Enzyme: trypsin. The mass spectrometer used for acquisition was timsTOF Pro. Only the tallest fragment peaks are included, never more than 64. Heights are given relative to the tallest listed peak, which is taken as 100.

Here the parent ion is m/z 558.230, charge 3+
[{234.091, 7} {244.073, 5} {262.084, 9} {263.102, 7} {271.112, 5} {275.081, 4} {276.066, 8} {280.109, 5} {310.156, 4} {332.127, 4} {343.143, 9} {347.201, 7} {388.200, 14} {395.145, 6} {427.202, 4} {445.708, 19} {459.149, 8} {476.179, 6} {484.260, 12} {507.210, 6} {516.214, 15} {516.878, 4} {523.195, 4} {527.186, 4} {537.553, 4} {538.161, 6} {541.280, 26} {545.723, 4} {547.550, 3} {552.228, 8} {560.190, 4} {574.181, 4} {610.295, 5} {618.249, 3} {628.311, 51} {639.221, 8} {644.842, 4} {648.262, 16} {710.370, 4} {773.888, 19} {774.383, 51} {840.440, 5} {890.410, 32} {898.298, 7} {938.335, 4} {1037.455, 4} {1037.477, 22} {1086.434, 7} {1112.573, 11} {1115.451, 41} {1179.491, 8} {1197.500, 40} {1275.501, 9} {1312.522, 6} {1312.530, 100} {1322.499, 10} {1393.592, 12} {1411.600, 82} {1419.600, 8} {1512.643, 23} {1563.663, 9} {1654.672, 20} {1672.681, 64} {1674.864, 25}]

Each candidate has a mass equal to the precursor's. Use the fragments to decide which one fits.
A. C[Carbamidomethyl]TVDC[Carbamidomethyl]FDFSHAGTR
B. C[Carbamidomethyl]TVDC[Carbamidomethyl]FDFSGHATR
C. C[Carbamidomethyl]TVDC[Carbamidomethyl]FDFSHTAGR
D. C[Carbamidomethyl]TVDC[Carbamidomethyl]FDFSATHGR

Option B: C[Carbamidomethyl]TVDC[Carbamidomethyl]FDFSGHATR. Matched b and y ions stand at 13 for A, 15 for B, 13 for C and 13 for D.

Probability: 99%
Fragment annotation: 234.091: a2; 244.073: b2-H2O; 262.084: b2; 263.102: FD internal; 343.143: b3-H2O; 347.201: y3; 388.200: y7++; 445.708: y8++; 476.179: b4; 484.260: y4; 538.161: DC[Carbamidomethyl]FD internal; 541.280: y5; 552.228: parent-H2O+++; 610.295: y6-H2O; 628.311: y6; 648.262: y11-NH3++; 890.410: y8; 898.298: b7; 1037.477: y9; 1179.491: y10-H2O; 1197.500: y10; 1312.530: y11; 1393.592: y12-H2O; 1411.600: y12; 1512.643: y13; 1672.681: parent